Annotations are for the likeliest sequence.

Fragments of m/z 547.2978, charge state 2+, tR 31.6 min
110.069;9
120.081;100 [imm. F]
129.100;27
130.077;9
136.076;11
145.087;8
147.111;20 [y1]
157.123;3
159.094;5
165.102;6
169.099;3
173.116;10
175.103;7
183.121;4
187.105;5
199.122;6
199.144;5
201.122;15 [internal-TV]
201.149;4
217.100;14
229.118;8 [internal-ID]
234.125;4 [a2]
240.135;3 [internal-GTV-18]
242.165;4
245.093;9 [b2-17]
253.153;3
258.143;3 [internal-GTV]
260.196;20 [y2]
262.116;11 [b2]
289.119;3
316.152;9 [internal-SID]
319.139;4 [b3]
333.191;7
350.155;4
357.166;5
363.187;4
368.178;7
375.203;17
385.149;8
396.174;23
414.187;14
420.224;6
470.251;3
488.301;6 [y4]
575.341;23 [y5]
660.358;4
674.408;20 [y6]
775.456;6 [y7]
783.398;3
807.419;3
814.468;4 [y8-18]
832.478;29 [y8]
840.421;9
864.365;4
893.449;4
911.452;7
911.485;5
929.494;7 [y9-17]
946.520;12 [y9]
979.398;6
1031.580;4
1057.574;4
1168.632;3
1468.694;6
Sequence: FNGTVSIDLK
Conf.: 0.99
Mods: none; Theoretical neutral mass: 1092.5815 Da; Precursor error: -0.4 ppm; Intensity explained: 51%; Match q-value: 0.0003; Precursor neutral mass: 1092.581 Da; Residues the ladder does not order: I7-D8

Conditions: Peptides were produced with trypsin as the protease.